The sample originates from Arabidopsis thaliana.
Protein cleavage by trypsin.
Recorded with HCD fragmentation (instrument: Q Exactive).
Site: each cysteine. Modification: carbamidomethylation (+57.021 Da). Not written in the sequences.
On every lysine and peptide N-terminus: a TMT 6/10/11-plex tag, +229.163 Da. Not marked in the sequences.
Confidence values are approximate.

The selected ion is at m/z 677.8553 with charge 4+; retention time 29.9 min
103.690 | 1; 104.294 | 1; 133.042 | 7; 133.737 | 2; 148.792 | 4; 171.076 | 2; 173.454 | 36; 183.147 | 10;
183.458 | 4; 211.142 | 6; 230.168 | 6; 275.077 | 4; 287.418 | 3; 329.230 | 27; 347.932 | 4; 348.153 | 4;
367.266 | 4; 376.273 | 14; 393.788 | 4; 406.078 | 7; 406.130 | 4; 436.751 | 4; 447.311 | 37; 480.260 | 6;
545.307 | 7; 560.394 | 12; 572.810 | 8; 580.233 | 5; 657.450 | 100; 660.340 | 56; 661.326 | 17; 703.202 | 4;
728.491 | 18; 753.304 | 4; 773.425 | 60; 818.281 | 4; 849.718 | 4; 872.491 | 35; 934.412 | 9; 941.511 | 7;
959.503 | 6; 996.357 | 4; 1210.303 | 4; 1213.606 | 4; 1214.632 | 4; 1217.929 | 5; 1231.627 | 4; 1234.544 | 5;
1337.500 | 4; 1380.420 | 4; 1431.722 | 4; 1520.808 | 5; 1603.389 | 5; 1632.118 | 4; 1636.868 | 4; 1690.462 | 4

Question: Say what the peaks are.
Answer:
376.273,y1 +K
447.311,y2 +A
560.394,y3 +L
657.450,y4 +P
329.230,y4++
728.491,y5 +A
545.307,b3 +SDL
660.340,b4 +D
773.425,b5 +I
872.491,b6 +V
1231.627,b10
959.503,y16-H2O++
941.511,b7-H2O
1213.606,b10-H2O
183.147,PL-CO internal
211.142,PL internal
133.042,imm C(cam)
230.168,intact tag

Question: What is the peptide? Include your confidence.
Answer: {"SDLDIVSNASCTTNCLAPLAK": "99%"}

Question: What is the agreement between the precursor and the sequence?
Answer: Calculated m/z: 677.8554; error: -0.2 ppm.

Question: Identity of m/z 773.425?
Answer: m/z 773.425: b5, the first 5 residues (SDLDI), charge 1+.

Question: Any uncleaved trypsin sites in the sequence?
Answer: None.